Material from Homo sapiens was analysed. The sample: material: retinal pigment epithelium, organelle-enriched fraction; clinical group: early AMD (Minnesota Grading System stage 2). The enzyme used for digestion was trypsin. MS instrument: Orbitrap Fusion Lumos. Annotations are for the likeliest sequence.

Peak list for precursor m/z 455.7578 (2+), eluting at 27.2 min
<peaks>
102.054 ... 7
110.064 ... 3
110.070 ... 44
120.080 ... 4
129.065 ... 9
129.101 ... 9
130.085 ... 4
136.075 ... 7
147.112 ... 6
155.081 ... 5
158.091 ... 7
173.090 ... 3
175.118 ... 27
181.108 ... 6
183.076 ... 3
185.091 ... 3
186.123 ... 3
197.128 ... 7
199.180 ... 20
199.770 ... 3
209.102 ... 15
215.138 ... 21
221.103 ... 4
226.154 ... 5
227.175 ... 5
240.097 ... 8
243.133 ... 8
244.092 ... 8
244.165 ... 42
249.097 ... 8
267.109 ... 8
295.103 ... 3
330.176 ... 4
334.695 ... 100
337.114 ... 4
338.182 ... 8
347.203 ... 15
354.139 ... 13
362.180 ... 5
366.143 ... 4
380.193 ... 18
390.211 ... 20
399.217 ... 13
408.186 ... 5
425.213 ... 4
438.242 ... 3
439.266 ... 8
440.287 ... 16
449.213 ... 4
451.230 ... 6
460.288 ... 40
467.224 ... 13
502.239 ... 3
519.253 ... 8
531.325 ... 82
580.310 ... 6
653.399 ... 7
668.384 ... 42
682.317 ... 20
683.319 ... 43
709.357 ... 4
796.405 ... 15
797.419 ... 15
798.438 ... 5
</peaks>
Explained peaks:
175.118  y1+ +R
347.203  y3+ +TA
460.288  y4+ +L
531.325  y5+ +A
668.384  y6+ +H
334.695  y6++
797.419  y7+ +E
399.217  y7++
243.133  b2+ +LE
380.193  b3+ +H
451.230  b4+ +A
158.091  y1-NH3+
330.176  y3-NH3+
390.211  y7-H2O++
362.180  b3-H2O+
215.138  a2+
155.081  int TA-H2O
173.090  int TA
181.108  int HA-CO
209.102  int HA
249.097  int EH-H2O
267.109  int EH
102.054  Imm-E
110.070  Imm-H
First choice: LEHALTAR
Confidence in the match: 99%
Close rivals: nothing close
PTMs: none
Measured neutral mass: 909.501 Da
Cleavage: one end was not made by the enzyme